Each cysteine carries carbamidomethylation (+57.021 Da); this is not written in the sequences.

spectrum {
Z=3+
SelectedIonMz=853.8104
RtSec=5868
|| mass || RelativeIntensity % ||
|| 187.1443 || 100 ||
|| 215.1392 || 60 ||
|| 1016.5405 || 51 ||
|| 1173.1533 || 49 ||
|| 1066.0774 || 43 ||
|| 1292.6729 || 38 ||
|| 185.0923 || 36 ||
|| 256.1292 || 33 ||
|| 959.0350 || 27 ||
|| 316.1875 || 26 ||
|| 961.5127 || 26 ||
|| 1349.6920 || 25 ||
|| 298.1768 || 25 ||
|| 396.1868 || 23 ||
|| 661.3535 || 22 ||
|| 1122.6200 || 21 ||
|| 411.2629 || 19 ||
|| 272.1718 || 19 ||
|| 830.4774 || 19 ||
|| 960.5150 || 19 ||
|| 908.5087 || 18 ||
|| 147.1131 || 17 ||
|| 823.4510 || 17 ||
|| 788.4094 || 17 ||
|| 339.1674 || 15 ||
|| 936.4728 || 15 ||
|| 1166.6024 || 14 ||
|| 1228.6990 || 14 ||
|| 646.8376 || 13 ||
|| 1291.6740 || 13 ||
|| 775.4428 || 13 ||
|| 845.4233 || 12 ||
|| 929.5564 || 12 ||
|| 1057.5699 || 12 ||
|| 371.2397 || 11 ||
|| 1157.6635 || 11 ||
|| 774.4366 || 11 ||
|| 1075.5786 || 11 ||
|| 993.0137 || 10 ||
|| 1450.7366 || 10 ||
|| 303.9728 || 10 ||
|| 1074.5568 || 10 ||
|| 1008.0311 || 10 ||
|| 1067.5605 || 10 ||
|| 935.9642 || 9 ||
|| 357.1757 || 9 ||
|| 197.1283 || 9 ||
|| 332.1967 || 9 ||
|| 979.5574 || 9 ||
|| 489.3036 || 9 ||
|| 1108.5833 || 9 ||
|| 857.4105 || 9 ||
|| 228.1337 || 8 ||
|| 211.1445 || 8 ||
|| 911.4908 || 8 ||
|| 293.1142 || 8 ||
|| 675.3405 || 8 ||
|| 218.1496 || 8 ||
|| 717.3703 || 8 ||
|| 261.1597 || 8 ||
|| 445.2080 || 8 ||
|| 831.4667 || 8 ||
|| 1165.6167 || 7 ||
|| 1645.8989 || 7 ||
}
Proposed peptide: TLTLVDTGIGMTKADLVNNLGTIAK
ID confidence: very high
Other contenders: none found
Molecular formula: C111H195N29O37S
Monoisotopic mass: 2558.3989 Da
Matched intensity: 51%
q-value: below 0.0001
Source protein: Heat shock protein HSP 90-beta (HSP90AB1, Q76LV1)
Observed mass: 2558.409 Da
Identified fragments: 147.1131 y1; 187.1443 a2; 197.1283 b2-H2O; 215.1392 b2; 218.1496 y2; 228.1337 internal-NL; 298.1768 b3-H2O; 316.1875 b3; 411.2629 b4-H2O; 489.3036 y5; 823.4510 y16++; 830.4774 y8; 908.5087 y18++; 929.5564 y9; 959.0350 y19++; 1008.0311 y20-NH3++; 1016.5405 y20++; 1057.5699 y21-NH3++; 1066.0774 y21++; 1122.6200 y22++; 1157.6635 y11; 1173.1533 y23++; 1228.6990 y12; 1645.8989 y16

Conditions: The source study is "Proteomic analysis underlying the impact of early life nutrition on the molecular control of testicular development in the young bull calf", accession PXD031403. Organism(s): Bos taurus. Conditions of this sample: material: testes parenchyma. Protease for the digest: trypsin. Mass spectrometer Q Exactive, fragmentation HCD.